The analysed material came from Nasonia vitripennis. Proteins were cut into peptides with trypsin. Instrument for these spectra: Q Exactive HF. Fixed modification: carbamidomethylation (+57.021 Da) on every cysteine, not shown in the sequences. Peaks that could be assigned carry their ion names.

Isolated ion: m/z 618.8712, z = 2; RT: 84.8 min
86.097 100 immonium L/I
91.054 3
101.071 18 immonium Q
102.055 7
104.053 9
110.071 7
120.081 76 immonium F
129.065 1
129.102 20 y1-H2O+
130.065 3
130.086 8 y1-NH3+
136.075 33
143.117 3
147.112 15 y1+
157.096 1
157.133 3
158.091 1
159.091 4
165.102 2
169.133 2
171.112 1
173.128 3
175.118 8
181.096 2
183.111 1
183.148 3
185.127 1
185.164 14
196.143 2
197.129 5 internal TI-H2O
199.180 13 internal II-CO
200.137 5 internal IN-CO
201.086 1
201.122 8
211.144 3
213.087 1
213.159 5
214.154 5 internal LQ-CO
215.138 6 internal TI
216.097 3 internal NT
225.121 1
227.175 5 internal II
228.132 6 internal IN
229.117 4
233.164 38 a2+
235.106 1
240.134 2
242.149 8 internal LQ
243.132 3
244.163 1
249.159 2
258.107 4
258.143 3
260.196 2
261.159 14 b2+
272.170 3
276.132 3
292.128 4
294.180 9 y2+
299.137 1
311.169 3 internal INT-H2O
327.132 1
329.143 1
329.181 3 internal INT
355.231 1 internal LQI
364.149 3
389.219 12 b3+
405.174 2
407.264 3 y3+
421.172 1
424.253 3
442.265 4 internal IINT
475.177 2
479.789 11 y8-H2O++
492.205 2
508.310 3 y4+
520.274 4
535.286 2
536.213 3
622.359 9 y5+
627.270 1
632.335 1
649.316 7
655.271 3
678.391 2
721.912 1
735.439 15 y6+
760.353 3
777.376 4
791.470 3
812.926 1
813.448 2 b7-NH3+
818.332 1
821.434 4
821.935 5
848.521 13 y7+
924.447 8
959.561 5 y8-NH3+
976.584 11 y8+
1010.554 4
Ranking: {"FLQIINTIFK": "almost certain, 99%"}
Modifications: none
Molecular formula: C61H97N13O14
Precursor mass error: +0.0 ppm
Matched intensity: 65%
Bond coverage: 8 of 9
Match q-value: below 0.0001
Source protein: Carboxylic ester hydrolase (A0A7M7G7J1)
Taxon: Nasonia vitripennis
Neutral mass: 1235.728 Da
Residues whose order the peaks leave open: F1-L2